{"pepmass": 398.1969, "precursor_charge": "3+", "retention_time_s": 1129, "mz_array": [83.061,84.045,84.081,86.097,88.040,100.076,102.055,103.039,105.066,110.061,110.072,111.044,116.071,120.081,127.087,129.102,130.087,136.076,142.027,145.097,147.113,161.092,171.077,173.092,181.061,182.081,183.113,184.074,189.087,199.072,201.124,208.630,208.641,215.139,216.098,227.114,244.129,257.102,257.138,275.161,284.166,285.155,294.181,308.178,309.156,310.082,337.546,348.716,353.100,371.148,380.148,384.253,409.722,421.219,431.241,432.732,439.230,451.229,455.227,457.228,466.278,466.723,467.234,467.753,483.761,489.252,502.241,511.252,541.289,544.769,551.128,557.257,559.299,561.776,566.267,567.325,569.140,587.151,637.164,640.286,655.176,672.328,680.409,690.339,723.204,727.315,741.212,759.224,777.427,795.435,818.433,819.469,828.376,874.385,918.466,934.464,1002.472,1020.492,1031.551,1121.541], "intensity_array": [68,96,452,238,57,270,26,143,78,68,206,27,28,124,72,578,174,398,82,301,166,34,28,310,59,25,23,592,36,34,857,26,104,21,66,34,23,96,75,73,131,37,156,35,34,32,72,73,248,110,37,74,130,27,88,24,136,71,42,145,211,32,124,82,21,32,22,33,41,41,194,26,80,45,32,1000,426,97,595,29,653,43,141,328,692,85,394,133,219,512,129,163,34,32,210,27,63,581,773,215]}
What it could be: {"ATSDKMQHFK": "very high"}
PTMs: none | Calculated monoisotopic mass: 1191.5706 Da | Precursor error: -1.5 ppm | Intensity explained: 26% | Cleavages seen: 9 of 9 | Protein: Zinc finger protein 644 (ZNF644, Q9H582) | Residues: 1005-1014 | Organism: Homo sapiens | Neutral mass: 1191.569 Da
Assigned peaks:
Imm-Q-NH3	84.045
Imm-K-NH3	84.081
Imm-D	88.040
Imm-H	110.072
Imm-F	120.081
y1-H2O	129.102
y1-NH3	130.087
a2	145.097
y1	147.113
b2	173.092
y2	294.181
y6++	409.722
y3	431.241
y7++	467.234
y8-NH3++	502.241
y4-H2O	541.289
y4	559.299
y5	690.339
y6	818.433
y8	1020.492
y9	1121.541

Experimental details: The sample is from Homo sapiens. Sample details: material: ovarian tumor tissue; clinical group: high-grade serous ovarian carcinoma; extract: MHC class I immunoprecipitated peptides (W6/32). Data were acquired on peptides that had not been treated with a protease. The data come from Q Exactive HF.